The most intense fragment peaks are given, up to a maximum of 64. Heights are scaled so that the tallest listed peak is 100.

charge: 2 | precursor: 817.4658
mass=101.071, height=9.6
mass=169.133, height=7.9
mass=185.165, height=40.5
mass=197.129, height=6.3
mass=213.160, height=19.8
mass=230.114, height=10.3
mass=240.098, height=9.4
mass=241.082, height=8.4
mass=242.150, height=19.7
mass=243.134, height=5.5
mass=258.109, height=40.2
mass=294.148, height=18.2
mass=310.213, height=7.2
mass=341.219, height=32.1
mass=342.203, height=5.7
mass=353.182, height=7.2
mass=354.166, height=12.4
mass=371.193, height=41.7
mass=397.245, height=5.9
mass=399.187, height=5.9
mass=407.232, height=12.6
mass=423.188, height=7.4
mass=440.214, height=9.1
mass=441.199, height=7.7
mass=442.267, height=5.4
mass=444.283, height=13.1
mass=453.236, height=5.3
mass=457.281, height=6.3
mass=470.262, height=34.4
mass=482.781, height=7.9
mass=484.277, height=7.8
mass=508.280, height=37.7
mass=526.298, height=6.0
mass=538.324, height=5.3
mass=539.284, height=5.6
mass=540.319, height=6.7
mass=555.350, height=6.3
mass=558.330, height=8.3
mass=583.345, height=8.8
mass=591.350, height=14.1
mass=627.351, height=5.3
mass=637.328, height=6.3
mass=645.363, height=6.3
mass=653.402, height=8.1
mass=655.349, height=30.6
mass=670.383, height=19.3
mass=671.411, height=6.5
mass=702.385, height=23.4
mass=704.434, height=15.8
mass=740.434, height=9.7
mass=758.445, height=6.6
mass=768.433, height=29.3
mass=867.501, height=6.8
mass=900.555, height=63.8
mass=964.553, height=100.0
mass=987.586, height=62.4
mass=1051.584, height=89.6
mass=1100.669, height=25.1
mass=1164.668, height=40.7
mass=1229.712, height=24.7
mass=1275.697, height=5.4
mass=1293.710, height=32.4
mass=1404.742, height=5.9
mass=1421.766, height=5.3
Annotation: 101.07 [imm Q], 169.13 [int PV-CO], 185.17 [a2], 197.13 [int PV], 213.16 [b2], 230.11 [int QE-CO], 240.10 [int QE-H2O], 242.15 [int LQ], 243.13 [int EL], 258.11 [int QE], 294.15 [y2], 310.21 [int PVL], 341.22 [b3], 353.18 [int LQE-H2O], 371.19 [int LQE], 397.25 [int LSPV], 407.23 [y3], 442.27 [a4], 444.28 [y4-CH4SO], 453.24 [b4-NH3], 457.28 [int PVLF], 470.26 [b4], 482.78 [y8++], 484.28 [int LQEL], 508.28 [y4], 526.30 [y9++], 555.35 [a5], 558.33 [int PVLFT], 583.35 [b5], 591.35 [y5-CH4SO], 655.35 [y5], 670.38 [b6], 671.41 [int PVLFTL], 702.39 [y12-H2O++], 704.43 [y6-CH4SO], 768.43 [y6], 867.50 [y7], 900.56 [y8-CH4SO], 964.55 [y8], 987.59 [y9-CH4SO], 1051.58 [y9], 1100.67 [y10-CH4SO], 1164.67 [y10], 1229.71 [y11-CH4SO], 1275.70 [y11-H2O], 1293.71 [y11], 1404.74 [y12-NH3], 1421.77 [y12]
Best candidate: VLQELSPVLFTLM(ox)K - 0.99
Elemental formula: C76H128N16O21S | Precursor error: +0.6 ppm | Explained intensity: 90% | Cleavages seen: 11 of 13 | Species: Pisum sativum | Precursor neutral mass: 1632.917 Da | Order not shown by the fragments: V1-L2, M13-K14

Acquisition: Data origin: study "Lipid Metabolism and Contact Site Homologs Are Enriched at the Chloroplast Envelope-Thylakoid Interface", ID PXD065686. Species sampled: Lathyrus oleraceus. Recorded for this sample: material: chloroplast membrane fraction; extract: sucrose gradient membrane fraction, in-gel tryptic digest. The peptides come from proteins digested with trypsin. Acquired on Orbitrap Eclipse.